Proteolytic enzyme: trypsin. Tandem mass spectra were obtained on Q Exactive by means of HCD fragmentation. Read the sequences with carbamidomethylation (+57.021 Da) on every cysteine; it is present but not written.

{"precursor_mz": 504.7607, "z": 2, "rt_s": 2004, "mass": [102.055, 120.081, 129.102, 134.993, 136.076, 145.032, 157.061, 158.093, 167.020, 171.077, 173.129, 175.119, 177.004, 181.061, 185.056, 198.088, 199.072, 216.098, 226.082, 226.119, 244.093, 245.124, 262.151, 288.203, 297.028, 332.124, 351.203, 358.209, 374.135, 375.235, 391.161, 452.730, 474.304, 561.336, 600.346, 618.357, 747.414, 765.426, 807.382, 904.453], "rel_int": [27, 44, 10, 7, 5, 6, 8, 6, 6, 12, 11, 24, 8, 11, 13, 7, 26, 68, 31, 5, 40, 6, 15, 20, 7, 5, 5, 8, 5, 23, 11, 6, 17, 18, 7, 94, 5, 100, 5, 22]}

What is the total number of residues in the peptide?
The peptide is 9 residues long.

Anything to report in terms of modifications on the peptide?
No modification to report.

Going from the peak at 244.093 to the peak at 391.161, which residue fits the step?
They sit 147.068 apart, and that matches phenylalanine (F) (residue mass 147.068).

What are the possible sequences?
NEFGSVISR
Certainty: high

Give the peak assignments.
- immonium E, 102.055
- immonium F, 120.081
- y1-NH3+, 158.093
- y1+, 175.119
- a2+, 216.098
- b2-H2O+, 226.082
- b2+, 244.093
- y2-NH3+, 245.124
- y2+, 262.151
- y3-NH3+, 358.209
- b3-NH3+, 374.135
- y3+, 375.235
- b3+, 391.161
- y4+, 474.304
- y5+, 561.336
- y6-H2O+, 600.346
- y6+, 618.357
- y7-H2O+, 747.414
- y7+, 765.426

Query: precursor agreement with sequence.
Error +3.2 ppm vs. calculated m/z 504.7591.

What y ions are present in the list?
y1, y2, y3, y4, y5, y6 and y7.